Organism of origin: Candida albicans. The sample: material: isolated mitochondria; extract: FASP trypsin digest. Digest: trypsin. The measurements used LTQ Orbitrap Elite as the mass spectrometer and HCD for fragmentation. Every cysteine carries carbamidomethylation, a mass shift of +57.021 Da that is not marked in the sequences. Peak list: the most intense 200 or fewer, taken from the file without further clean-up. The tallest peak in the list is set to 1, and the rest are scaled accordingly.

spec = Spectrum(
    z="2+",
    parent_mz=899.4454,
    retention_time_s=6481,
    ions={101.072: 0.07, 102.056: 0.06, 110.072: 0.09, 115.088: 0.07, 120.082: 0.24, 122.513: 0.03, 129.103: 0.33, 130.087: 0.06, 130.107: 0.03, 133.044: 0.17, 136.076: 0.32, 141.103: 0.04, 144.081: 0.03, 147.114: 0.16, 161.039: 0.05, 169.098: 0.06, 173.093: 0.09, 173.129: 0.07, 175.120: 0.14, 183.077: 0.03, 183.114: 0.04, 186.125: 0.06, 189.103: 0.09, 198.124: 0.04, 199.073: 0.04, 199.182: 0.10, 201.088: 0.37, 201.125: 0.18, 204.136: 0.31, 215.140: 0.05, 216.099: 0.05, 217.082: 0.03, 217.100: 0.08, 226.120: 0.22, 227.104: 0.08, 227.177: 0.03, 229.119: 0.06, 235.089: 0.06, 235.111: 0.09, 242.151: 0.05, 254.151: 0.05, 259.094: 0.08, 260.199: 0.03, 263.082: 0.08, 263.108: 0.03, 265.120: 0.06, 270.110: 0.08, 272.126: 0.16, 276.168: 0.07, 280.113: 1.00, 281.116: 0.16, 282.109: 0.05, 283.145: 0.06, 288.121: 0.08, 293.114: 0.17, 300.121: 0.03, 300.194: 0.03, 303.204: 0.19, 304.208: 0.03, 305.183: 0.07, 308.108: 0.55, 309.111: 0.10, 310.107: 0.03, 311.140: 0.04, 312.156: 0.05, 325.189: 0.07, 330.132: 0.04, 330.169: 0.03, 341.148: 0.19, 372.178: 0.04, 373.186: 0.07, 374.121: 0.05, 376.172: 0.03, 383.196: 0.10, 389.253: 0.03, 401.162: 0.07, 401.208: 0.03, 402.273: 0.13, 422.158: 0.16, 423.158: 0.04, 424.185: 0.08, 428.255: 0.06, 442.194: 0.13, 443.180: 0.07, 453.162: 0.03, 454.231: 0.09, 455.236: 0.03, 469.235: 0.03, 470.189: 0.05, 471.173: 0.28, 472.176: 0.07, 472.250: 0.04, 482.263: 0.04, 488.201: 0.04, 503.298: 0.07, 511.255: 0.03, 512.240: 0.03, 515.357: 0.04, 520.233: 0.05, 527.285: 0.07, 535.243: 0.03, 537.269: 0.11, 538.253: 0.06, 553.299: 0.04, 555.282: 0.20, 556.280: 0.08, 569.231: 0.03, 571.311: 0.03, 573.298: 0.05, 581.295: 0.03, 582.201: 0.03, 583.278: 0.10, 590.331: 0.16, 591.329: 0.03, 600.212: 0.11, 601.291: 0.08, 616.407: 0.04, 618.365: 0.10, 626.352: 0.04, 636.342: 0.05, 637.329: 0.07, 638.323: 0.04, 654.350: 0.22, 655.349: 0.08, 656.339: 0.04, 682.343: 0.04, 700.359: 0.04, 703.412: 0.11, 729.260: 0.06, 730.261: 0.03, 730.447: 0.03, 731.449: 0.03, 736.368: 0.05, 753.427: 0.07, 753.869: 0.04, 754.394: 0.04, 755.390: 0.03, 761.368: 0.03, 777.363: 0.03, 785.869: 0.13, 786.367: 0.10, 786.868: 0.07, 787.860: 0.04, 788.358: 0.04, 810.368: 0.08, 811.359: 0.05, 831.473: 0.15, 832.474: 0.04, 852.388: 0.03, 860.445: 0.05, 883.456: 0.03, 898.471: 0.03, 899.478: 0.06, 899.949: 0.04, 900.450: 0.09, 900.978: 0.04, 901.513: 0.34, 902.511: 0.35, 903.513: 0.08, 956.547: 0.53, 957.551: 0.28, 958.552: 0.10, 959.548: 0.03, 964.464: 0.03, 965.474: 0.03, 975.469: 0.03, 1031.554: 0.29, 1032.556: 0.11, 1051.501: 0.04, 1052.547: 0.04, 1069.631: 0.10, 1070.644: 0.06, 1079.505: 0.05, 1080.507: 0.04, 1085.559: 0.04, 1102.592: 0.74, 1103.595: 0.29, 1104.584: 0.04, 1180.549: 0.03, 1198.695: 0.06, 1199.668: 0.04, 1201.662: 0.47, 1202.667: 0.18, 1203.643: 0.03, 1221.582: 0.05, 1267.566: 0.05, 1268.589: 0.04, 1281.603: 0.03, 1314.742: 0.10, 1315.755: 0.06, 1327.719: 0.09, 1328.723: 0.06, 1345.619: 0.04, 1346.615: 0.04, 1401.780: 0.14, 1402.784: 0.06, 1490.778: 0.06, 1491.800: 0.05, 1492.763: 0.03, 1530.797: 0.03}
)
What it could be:
  CFYEELPENTLVVGK (prob. 0.99)
Elemental formula: C81H124N18O26S
Calculated monoisotopic mass: 1796.8655 Da
Bond coverage: 12 of 14
Protein: Erp5p (ERP5, A0A1D8PF48)
Residues: 34-48
Taxon: Candida albicans
Measured neutral mass: 1796.876 Da
Order not shown by the fragments: C1-F2, P7-E8
Peaks accounted for: 102.056: imm. E | 120.082: imm. F | 129.103: y1-H2O | 130.087: y1-NH3 | 130.107: y1-H2O M+1 | 133.044: a1 | 136.076: imm. Y | 147.114: y1 | 186.125: y2-H2O | 204.136: y2 | 280.113: a2 | 281.116: a2 M+1 | 303.204: y3 | 304.208: y3 M+1 | 308.108: b2 | 309.111: b2 M+1 | 341.148: internal PEN | 372.178: internal EEL | 402.273: y4 | 422.158: internal YEE | 423.158: internal YEE M+1 | 428.255: internal NTLV | 442.194: internal PENT | 443.180: a3 | 453.162: b3-H2O | 454.231: internal LPEN | 455.236: internal LPEN M+1 | 469.235: internal EELP | 471.173: b3 | 472.176: b3 M+1 | 515.357: y5 | 535.243: internal YEEL | 555.282: internal PENTL | 556.280: internal PENTL M+1 | 569.231: internal FYEE | 582.201: b4-H2O | 600.212: b4 | 616.407: y6 | 654.350: internal PENTLV | 655.349: internal PENTLV M+1 | 729.260: b5 | 730.261: b5 M+1 | 730.447: y7 | 956.547: y9 | 957.551: y9 M+1 | 958.552: y9 M+2 | 959.548: y9 M+3 | 1069.631: y10 | 1327.719: y12 | 1328.723: y12 M+1 | 1490.778: y13